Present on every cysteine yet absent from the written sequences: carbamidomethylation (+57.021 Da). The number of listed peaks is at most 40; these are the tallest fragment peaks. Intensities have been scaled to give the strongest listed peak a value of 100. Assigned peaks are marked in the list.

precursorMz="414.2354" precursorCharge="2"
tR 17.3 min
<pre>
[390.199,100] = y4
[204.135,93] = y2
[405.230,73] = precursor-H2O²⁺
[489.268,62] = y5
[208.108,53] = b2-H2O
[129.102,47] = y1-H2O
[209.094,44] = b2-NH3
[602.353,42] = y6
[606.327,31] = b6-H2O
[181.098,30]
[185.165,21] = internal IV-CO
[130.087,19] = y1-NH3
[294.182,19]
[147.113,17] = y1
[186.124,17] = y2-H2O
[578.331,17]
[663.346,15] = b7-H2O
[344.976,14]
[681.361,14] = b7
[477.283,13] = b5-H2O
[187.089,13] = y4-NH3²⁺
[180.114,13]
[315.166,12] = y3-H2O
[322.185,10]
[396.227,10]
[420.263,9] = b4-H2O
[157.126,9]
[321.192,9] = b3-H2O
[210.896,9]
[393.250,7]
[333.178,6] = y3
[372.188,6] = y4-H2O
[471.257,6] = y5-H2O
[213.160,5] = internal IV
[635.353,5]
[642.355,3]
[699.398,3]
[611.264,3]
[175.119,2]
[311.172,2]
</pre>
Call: QPIVGEGK
ID confidence: 99%
Other candidates: nothing close
Formula: C36H62N10O12 | Explained intensity: 82% | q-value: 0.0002 | Source protein: Aspartyl/glutamyl-tRNA(Asn/Gln) amidotransferase subunit B (gatB, Q57DK8) | Taxon: Brucella abortus | Measured neutral mass: 826.456 Da | Stretches of unproven order: Q1-P2

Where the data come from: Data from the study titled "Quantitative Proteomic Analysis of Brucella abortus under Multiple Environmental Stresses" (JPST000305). The sample material stems from Brucella abortus. Recorded for this sample: strain: 104-M; material: cells. Digest: trypsin. Spectra from Q Exactive.